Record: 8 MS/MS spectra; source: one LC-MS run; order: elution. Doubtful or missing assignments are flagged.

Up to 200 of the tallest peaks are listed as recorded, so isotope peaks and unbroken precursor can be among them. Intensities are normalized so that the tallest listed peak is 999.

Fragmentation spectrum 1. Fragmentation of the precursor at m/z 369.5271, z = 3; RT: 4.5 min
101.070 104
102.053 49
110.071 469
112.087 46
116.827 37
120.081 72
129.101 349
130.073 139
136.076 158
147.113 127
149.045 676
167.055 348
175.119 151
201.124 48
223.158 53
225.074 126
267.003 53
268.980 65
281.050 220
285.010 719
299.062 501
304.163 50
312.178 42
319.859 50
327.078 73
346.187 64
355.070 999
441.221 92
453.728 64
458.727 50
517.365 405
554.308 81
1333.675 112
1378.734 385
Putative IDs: {"SLTNHIHER": "90%"}
PTMs: none
Order taken from the database: S1-L2, T3-N4
Peak annotations: 110.071 [imm. H] | 175.119 [y1] | 441.221 [y3] | 554.308 [y4] | 346.187 [y5(2+)] | 453.728 [y7(2+)] | 304.163 [y2] | 201.124 [b2] | 112.087 [imm. R-NH3]

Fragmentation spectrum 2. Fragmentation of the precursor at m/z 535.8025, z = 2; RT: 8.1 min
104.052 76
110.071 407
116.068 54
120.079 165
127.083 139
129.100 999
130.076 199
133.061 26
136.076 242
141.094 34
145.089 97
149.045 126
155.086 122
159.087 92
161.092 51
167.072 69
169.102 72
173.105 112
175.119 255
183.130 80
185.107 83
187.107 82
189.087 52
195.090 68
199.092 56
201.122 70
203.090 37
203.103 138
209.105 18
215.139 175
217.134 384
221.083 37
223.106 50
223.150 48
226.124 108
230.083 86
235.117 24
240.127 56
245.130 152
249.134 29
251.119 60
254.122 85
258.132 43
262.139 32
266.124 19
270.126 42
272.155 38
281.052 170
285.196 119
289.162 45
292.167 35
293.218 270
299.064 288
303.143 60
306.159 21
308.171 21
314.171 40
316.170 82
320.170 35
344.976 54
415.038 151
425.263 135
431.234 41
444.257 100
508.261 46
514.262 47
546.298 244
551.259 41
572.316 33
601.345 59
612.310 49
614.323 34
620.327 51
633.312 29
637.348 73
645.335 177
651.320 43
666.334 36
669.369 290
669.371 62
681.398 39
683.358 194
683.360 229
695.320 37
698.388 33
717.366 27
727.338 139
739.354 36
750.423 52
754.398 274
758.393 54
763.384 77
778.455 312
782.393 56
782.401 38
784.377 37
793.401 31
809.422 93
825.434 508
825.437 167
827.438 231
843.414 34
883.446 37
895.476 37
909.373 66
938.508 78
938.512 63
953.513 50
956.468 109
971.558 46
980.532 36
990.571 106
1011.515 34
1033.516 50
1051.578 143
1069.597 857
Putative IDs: {"YRLPDHLR isolated at M+1": "55%"}
Peak annotations: 110.071 [imm. H] | 754.398 [a6] | 175.119 [y1] | 136.076 [imm. Y] | 645.335 [b5] | 425.263 [y3] | 637.348 [y5] | 303.143 [b2-NH3] | 782.393 [b6] | 750.423 [y6] | 314.171 [b5-H2O(2+)] | 895.476 [b7] | 320.170 [b2] | 262.139 [y4-NH3(2+)]

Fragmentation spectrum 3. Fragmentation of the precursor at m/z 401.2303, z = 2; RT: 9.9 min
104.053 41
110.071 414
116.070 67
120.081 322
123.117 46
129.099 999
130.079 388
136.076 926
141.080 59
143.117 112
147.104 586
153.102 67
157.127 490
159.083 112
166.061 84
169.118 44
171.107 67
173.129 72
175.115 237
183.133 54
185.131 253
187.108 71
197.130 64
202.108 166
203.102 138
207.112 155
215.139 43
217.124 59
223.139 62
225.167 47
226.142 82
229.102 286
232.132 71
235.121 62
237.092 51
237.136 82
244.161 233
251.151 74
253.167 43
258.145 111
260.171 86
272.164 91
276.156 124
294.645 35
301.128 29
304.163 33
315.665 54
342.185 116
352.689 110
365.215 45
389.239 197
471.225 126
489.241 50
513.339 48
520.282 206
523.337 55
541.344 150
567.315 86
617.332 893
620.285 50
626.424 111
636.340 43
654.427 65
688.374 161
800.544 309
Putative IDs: {"IAPMIEK": "95%"}
PTMs: none
Order taken from the database: E6-K7
Peak annotations: 617.332 [y5] | 185.131 [b2] | 520.282 [y4] | 389.239 [y3] | 688.374 [y6] | 276.156 [y2] | 258.145 [y2-H2O] | 104.053 [imm. M]

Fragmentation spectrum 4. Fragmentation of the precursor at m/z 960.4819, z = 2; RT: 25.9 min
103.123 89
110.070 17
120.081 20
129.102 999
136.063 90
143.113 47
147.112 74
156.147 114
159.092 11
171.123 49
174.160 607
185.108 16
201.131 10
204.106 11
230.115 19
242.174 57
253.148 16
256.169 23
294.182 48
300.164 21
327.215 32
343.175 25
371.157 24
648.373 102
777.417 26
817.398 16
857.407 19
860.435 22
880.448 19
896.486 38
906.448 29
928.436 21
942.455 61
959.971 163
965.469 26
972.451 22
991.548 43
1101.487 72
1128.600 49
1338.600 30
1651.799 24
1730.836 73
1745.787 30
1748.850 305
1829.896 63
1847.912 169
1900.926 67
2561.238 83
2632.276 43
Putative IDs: {"AVPSGESYHTIEPGTVFK isolated at M+1": "99%"}
PTMs: none
Order taken from the database: S4-Y8, T10-I11, P13-V16
Peak annotations: 129.102 [y1-H2O] | 1748.850 [y16] | 1847.912 [y17] | 648.373 [y6] | 147.112 [y1] | 1730.836 [y16-H2O] | 1829.896 [y17-H2O] | 1128.600 [y10] | 294.182 [y2] | 991.548 [y9] | 777.417 [y7] | 1651.799 [y15] | 371.157 [int PSGE] | 120.081 [imm. F] | 110.070 [imm. H] | 817.398 [y15-H2O(2+)]

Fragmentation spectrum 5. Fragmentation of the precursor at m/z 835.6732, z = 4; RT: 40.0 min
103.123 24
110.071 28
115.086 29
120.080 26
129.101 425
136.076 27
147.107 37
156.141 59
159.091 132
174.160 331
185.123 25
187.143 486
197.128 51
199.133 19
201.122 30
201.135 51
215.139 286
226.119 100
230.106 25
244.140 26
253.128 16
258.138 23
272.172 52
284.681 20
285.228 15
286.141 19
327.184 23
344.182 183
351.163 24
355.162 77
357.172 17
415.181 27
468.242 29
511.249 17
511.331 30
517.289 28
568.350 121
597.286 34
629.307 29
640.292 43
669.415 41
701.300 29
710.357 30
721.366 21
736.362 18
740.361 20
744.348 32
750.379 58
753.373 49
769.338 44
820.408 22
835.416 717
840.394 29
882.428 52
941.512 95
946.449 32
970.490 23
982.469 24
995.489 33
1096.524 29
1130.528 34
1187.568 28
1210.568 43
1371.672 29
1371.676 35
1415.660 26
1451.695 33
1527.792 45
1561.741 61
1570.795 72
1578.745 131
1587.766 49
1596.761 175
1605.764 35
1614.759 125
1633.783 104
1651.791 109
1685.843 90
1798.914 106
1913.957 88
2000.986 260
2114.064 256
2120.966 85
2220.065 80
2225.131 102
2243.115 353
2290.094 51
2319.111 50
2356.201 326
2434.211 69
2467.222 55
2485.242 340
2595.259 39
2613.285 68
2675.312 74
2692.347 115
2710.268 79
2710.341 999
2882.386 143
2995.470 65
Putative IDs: {"TIEIGDPQELELSDLGEKEETAGSQTPAKPR isolated at M+1": "99%"}
PTMs: none
Order taken from the database: T1-I2, G5-D6, G16-E17, E19-A22, G23-Q25, P27-K29, P30-R31
Peak annotations: 2710.341 [y25] | 835.416 [parent(4+)] | 187.143 [a2] | 2243.115 [y21] | 2485.242 [y23] | 2356.201 [y22] | 215.139 [b2] | 2000.986 [y19] | 2114.064 [y20] | 344.182 [b3] | 2882.386 [y27] | 568.350 [y5] | 2692.347 [y25-H2O] | 1798.914 [y17] | 2225.131 [y21-H2O] | 226.119 [int PQ] | 941.512 [y9] | 1685.843 [y16] | 1913.957 [y18] | 355.162 [int PQE] | 2613.285 [y24] | 2995.470 [y28] | 750.379 [y14(2+)] | 2467.222 [y23-H2O] | 272.172 [y2] | 197.128 [b2-H2O] | 669.415 [y6] | 2595.259 [y24-H2O] | 1371.676 [y13] | 597.286 [int PQELE] | 201.122 [int LS] | 468.242 [int PQEL] | 629.307 [b6] | 415.181 [int EIGD] | 284.681 [y5(2+)] | 286.141 [int IGD]

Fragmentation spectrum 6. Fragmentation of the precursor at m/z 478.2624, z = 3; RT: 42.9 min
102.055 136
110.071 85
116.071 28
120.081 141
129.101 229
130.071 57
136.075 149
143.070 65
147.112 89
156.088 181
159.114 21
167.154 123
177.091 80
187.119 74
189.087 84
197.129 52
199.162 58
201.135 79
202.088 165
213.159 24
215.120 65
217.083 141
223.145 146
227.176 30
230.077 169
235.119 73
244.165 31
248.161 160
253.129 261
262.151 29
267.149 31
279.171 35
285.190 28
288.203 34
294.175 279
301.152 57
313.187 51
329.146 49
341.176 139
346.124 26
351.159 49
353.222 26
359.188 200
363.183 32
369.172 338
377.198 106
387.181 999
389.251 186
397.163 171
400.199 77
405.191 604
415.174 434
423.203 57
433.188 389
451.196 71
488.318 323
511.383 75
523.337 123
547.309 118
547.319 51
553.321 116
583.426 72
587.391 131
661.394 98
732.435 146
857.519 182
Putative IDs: {"SELGLSEEVVTIR isolated at M+1": "99%"}
PTMs: none
Order taken from the database: S1-E2, L3-E8, I12-R13
Peak annotations: 369.172 [b4-H2O] | 488.318 [y4] | 389.251 [y3] | 217.083 [b2] | 102.055 [imm. E] | 587.391 [y5] | 189.087 [a2] | 288.203 [y2] | 285.190 [y5-H2O(2+)] | 346.124 [int SEE]

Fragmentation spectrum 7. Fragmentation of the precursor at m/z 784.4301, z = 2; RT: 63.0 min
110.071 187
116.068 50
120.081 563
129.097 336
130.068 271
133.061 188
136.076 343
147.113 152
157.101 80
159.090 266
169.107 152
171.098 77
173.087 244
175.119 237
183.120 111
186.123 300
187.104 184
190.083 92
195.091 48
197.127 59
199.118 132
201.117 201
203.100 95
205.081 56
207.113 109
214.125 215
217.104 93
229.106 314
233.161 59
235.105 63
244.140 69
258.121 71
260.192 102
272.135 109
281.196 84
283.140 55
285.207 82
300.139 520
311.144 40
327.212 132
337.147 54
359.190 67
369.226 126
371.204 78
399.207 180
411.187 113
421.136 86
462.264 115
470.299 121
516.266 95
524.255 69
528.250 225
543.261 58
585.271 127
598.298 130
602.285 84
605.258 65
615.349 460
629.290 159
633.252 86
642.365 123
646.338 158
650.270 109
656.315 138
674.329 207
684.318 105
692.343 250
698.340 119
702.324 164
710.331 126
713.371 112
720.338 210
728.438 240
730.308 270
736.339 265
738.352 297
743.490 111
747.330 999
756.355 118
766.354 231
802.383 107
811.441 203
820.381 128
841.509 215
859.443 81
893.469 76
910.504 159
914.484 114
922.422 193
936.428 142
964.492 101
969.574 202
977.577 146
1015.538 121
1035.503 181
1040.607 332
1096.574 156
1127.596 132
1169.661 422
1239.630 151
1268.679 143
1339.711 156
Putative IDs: {"(+26.02)-MAAVEAQLLPETLR": "90%"}
PTMs: an acetaldehyde adduct on the N-terminus
Order taken from the database: M1-A3, P10-L13
Peak annotations: 300.139 [b3] | 615.349 [y5] | 1169.661 [y10] | 1040.607 [y9] | 130.068 [a1] | 728.438 [y6] | 175.119 [y1] | 528.250 [b5] | 841.509 [y7] | 969.574 [y8] | 399.207 [b4]

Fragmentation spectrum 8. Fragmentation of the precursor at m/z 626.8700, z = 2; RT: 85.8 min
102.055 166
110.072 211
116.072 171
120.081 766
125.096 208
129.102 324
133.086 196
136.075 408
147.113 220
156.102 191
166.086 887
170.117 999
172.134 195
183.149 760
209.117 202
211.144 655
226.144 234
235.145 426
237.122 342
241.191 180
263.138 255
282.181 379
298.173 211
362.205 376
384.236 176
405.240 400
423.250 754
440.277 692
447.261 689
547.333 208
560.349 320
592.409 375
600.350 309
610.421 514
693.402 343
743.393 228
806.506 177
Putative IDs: {"YVVLAFIPLAF": "99%"}
PTMs: none
Order taken from the database: Y1-V2, L4-F6, P8-L9
Peak annotations: 166.086 [y1] | 120.081 [imm. F] | 447.261 [y4] | 235.145 [a2] | 136.075 [imm. Y] | 282.181 [int PLA] | 362.205 [b3] | 693.402 [b6] | 237.122 [y2] | 560.349 [y5] | 263.138 [b2]

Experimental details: Digestion protease: trypsin.